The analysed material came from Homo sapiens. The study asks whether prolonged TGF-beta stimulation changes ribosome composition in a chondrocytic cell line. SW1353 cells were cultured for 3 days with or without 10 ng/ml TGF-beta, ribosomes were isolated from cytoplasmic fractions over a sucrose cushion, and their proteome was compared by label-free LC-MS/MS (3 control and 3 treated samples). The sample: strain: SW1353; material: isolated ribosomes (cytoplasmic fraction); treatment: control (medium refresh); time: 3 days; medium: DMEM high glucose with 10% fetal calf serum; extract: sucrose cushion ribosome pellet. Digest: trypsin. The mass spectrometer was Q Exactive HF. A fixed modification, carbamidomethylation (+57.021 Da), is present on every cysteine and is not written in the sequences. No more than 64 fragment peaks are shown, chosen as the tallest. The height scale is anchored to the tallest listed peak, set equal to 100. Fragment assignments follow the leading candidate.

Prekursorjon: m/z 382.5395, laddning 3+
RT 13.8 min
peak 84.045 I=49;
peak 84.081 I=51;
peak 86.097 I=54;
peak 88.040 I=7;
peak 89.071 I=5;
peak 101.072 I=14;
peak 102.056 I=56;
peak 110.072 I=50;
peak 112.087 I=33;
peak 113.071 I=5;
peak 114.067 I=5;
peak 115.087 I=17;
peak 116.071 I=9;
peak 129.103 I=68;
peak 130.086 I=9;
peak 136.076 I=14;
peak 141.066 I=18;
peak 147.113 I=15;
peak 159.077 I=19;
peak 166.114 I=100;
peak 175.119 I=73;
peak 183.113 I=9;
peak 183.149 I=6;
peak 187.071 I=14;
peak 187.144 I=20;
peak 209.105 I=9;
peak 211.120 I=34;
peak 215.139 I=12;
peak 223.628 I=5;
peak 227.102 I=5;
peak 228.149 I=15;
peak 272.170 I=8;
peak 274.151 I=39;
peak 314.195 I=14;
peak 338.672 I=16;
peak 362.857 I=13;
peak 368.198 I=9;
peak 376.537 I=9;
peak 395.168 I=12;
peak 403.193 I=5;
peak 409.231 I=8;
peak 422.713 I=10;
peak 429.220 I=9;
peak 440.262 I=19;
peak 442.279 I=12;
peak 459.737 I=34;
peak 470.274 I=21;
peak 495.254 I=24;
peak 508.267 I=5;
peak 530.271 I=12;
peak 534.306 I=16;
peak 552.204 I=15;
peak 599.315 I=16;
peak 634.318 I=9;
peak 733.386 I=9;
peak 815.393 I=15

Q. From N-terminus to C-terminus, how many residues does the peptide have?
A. Residues: 9.

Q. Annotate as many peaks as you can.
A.
- 166.114: y2++
- 175.119: y1
- 102.056: immonium E
- 86.097: immonium L/I
- 84.045: immonium E-H2O
- 274.151: y4++
- 211.120: b2-NH3
- 459.737: y7++
- 112.087: immonium R-NH3
- 470.274: b4
- 599.315: b5
- 338.672: y5++
- 228.149: b2
- 815.393: b7
- 314.195: y2-NH3
- 442.279: a4
- 530.271: y4-NH3
- 429.220: y3-NH3
- 376.537: prec-H2O+++
- 88.040: immonium D
- 223.628: y3++
- 403.193: y6++

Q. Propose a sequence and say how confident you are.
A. ARLEETDRR, probability 0.99